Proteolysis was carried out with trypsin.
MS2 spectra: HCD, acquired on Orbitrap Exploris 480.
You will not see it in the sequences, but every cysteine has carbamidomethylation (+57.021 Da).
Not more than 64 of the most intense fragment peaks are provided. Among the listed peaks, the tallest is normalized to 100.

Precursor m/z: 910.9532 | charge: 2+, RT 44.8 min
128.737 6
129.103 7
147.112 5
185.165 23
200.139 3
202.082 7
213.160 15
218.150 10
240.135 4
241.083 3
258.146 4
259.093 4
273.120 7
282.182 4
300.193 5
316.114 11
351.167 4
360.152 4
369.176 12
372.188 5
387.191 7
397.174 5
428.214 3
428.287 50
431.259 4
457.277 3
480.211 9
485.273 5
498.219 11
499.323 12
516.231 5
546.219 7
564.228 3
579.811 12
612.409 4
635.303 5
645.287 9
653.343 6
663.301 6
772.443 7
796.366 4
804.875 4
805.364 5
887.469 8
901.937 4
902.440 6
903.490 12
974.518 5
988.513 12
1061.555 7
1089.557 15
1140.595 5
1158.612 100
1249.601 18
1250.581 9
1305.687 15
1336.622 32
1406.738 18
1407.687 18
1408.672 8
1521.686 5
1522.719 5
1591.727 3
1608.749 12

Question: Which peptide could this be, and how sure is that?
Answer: EEGVTFPSAGSQTVAAAAK - near certain, 99%

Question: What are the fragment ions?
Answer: y1-H2O 129.10 | y1 147.11 | y2-H2O 200.14 | y2 218.15 | int GVT-H2O 240.14 | b2-H2O 241.08 | int GVT 258.15 | b2 259.09 | int GSQ 273.12 | b3 316.11 | int EGVT 387.19 | b4-H2O 397.17 | y5 431.26 | b5-H2O 498.22 | b5 516.23 | y13²⁺ 579.81 | a6 635.30 | b6-H2O 645.29 | y14²⁺ 653.34 | b6 663.30 | prec-NH3²⁺ 902.44 | y10 903.49 | y11 974.52 | y12 1061.56 | y13-H2O 1140.60 | y13 1158.61 | y14 1305.69 | y15 1406.74

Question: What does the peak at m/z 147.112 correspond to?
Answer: What appears at m/z 147.112 is y1, namely the last residue (K), charge 1+.

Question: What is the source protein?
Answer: Signal transducing adapter molecule 2 (Stam2, O88811), residues 138 to 156.

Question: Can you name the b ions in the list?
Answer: b2, b3, b5 and b6.

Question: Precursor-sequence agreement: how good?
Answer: Theory gives m/z 910.9549; the error is then -1.8 ppm.